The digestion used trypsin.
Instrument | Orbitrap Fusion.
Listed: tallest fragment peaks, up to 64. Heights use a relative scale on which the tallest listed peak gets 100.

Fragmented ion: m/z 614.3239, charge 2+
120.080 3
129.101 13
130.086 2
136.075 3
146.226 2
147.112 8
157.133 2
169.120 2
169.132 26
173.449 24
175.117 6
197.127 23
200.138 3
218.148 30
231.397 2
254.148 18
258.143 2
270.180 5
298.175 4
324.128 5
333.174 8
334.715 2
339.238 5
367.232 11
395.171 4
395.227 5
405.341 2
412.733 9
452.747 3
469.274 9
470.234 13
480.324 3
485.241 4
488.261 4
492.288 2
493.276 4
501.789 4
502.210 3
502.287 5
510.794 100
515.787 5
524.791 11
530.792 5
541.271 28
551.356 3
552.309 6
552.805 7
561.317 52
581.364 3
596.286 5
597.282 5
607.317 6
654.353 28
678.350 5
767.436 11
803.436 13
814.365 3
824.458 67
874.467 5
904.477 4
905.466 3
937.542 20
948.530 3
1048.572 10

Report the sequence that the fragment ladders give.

A precursor at m/z 614.3239 with charge 2+ means a neutral mass of 1226.633 Da.

y-ion ladder, read starting at the C-terminus, from H2O plus a proton (19.018):
y1 147.112: +128.094 = K
y2 218.148: +71.036 = A
y3 333.174: +115.026 = D
y4 470.234: +137.060 = H
y5 541.271: +71.037 = A
y6 654.353: +113.082 = L/I
y7 767.436: +113.083 = L/I
y8 824.458: +57.022 = G
y9 937.542: +113.084 = L/I
Gap between the last y ion and the whole peptide (MH+): 290.10 = a gap (residues unknown)

Together the steps give [290.10 Da]LGLLAHDAK, with each open stretch written as its mass. Read L as L or I.

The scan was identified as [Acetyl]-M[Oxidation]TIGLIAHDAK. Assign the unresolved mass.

[Acetyl]-M[Oxidation]T weighs 290.094, for the gap of 290.10.
Whole peptide: calculated 1226.633 Da, measured 1226.633.

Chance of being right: 99%
Explained peaks: 510.794 (y10-H2O²⁺), 824.458 (y8), 218.148 (y2), 654.353 (y6), 541.271 (y5), 937.542 (y9), 129.101 (y1-H2O), 470.234 (y4), 767.436 (y7), 469.274 (y9²⁺), 412.733 (y8²⁺), 333.174 (y3), 147.112 (y1), 324.128 (internal-AHD), 200.138 (y2-H2O), 130.086 (y1-NH3)